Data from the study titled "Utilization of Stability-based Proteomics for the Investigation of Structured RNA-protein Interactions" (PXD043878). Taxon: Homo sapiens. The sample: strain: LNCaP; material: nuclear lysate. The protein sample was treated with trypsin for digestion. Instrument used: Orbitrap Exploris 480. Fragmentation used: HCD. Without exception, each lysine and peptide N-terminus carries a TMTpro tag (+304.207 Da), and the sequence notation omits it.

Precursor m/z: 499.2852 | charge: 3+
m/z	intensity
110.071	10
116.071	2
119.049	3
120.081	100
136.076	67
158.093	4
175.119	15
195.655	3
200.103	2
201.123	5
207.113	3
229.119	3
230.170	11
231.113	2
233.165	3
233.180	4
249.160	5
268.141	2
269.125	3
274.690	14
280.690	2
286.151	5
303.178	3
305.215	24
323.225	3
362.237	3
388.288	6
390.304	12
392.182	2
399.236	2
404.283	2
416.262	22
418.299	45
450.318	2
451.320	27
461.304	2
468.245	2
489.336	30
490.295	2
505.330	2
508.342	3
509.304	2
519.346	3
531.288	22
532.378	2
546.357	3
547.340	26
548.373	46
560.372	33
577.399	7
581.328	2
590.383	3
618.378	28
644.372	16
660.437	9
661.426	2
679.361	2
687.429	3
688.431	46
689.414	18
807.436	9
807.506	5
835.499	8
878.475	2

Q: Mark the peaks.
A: [(175.119, "y1"), (303.178, "y2"), (416.262, "y3"), (531.288, "y4"), (644.372, "y5"), (807.436, "y6"), (878.475, "y7"), (418.299, "b1"), (547.340, "b2"), (618.378, "b3"), (689.414, "b4"), (158.093, "y1-NH3"), (286.151, "y2-NH3"), (399.236, "y3-NH3"), (390.304, "a1"), (519.346, "a2"), (590.383, "a3"), (392.182, "int YLD"), (136.076, "imm. Y"), (305.215, "whole tag")]

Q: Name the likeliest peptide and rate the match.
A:
  LEAAYLDLQR (very high)

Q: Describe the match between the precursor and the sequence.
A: We calculate m/z 499.2862, so the error is -1.9 ppm.

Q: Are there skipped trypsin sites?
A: None present.

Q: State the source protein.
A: Tubulin-specific chaperone A (TBCA, O75347), residues 71 to 80.